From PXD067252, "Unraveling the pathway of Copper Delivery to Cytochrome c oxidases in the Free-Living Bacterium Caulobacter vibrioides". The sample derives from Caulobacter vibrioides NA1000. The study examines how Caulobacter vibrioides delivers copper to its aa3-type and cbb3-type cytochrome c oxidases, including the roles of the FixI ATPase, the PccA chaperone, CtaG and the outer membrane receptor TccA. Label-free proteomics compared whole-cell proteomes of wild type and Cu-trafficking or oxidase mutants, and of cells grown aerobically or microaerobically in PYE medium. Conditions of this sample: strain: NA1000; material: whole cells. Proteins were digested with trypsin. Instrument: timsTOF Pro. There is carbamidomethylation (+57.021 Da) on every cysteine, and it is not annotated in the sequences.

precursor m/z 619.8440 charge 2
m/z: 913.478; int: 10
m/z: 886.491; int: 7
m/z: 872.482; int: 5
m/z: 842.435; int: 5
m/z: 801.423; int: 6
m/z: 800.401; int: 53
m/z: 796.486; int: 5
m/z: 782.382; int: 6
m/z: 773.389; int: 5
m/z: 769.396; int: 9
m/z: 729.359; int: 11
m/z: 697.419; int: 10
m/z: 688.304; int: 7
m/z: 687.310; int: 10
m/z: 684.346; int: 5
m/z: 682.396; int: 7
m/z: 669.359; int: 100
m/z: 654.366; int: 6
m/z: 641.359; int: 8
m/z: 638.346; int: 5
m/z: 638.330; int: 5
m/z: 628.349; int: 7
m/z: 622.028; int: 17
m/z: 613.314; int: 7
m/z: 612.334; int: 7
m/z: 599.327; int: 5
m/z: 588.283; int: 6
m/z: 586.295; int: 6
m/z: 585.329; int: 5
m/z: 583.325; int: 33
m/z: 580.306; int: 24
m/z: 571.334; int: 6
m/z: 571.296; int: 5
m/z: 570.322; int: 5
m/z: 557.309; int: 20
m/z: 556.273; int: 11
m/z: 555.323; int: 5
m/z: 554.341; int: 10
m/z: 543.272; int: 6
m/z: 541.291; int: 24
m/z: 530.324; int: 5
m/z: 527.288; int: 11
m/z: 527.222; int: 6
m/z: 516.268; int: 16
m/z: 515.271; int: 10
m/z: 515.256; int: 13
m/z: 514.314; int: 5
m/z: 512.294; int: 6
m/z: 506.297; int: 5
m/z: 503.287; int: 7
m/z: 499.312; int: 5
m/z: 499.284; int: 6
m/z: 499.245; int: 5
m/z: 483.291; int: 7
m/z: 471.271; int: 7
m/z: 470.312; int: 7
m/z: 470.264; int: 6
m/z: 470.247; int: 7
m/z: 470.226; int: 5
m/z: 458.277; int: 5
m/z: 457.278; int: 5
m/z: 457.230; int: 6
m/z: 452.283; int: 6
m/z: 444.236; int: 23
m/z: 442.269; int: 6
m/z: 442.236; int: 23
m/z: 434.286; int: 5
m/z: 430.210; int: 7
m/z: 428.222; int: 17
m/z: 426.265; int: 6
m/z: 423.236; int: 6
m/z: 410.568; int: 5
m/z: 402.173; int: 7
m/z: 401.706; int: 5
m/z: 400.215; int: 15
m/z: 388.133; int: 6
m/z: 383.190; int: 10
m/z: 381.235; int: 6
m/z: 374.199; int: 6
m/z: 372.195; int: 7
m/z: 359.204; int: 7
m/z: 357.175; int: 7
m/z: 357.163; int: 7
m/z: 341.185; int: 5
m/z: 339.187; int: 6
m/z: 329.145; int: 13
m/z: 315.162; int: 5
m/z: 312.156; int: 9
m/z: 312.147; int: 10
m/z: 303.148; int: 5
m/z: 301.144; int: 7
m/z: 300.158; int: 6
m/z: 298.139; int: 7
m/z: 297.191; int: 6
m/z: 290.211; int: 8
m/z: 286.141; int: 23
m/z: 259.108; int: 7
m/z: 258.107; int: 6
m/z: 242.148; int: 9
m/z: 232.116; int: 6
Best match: DAVAALGAMLPLP (near certain)
Modifications: none | Monoisotopic mass: 1237.6740 Da | Precursor error: -0.5 ppm | Cleavages seen: 8 of 12 | From protein: Phosphohydrolase, MutT/nudix family (CCNA_01623, A0A0H3C727) | Protein positions: 127-139 | Taxon: Caulobacter vibrioides | Residues whose order the peaks leave open: D1-V3, P11-P13
Assigned peaks: 242.148 [int. AVA]; 286.141 [b3]; 357.175 [b4]; 400.215 [a5]; 428.222 [b5]; 541.291 [b6]; 570.322 [y5]; 580.306 [b7-H2O]; 641.359 [y6]; 669.359 [b8]; 782.382 [b9-H2O]; 800.401 [b9]; 913.478 [b10]